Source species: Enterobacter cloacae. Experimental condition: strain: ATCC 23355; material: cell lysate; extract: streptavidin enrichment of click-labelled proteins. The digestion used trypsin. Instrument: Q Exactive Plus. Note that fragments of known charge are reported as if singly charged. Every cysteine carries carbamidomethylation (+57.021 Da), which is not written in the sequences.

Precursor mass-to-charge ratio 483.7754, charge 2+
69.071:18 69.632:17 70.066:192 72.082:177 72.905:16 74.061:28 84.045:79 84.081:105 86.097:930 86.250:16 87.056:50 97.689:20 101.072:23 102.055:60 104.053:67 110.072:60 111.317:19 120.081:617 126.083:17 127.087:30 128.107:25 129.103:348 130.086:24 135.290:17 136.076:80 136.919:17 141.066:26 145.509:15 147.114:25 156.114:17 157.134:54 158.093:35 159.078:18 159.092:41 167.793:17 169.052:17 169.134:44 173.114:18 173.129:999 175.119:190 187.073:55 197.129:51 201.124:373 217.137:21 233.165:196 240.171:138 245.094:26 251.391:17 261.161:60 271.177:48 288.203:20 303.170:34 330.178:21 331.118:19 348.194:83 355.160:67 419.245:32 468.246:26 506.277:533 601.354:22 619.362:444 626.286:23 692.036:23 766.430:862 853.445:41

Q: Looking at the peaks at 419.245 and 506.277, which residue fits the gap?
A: Spacing 87.032 -> serine (S), residue mass 87.032.

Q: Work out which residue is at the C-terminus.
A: Arginine [R].

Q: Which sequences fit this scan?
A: SLFLSMLR, probability 0.99

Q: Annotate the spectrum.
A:
- 175.12: y(1) +R
- 288.20: y(2) +L
- 419.25: y(3) +M
- 506.28: y(4) +S
- 619.36: y(5) +L
- 766.43: y(6) +F
- 201.12: b(2) +SL
- 348.19: b(3) +F
- 158.09: y(1)-NH3
- 271.18: y(2)-NH3
- 601.35: y(5)-H2O
- 173.13: a(2)
- 233.17: internal LF-CO
- 261.16: internal LF
- 86.10: immonium L/I
- 104.05: immonium M
- 120.08: immonium F

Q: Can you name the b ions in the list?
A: b2 and b3.

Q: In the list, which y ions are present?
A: y1, y2, y3, y4, y5 and y6.

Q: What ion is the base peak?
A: Ion: a(2). m/z: 173.129. Corresponds to the first 2 residues (SL), charge 1+, minus CO.